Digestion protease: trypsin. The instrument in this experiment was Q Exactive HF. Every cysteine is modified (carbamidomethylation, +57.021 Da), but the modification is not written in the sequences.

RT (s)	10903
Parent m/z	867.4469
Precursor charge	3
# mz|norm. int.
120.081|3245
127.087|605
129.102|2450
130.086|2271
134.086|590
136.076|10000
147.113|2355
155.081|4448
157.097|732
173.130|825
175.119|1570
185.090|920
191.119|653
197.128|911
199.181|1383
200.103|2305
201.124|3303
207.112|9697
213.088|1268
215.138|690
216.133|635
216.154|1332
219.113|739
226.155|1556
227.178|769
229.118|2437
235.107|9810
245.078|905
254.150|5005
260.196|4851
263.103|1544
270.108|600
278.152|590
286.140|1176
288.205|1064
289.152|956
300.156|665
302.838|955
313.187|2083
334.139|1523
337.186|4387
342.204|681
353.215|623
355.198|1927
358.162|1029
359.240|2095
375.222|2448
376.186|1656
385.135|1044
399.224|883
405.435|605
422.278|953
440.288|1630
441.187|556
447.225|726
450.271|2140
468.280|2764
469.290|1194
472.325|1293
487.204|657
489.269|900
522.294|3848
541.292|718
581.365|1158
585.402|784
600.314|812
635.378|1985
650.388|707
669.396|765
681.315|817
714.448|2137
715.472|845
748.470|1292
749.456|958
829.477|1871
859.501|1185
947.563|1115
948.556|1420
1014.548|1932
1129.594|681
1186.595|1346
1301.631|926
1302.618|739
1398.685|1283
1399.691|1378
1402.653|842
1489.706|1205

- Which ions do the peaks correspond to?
  120.08 [Imm-F] | 175.12 [y1] | 191.12 [a2] | 219.11 [b2] | 288.21 [y2] | 334.14 [b3] | 359.24 [y3] | 447.23 [b4] | 472.33 [y4] | 585.40 [y5] | 714.45 [y6] | 829.48 [y7] | 1014.55 [y9] | 1129.59 [y10] | 1186.60 [y11] | 1301.63 [y12] | 1398.69 [y13] | 1399.69 [y13 iso1]

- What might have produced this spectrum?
  AFDLMLLDLGLPDGDGQDELIALR (firm)

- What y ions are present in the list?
  y1, y2, y3, y4, y5, y6, y7, y9, y10, y11, y12 and y13.

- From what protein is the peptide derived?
  DNA-binding response regulator (rppA, B2KNV7, Proteus mirabilis), residues 44 to 67.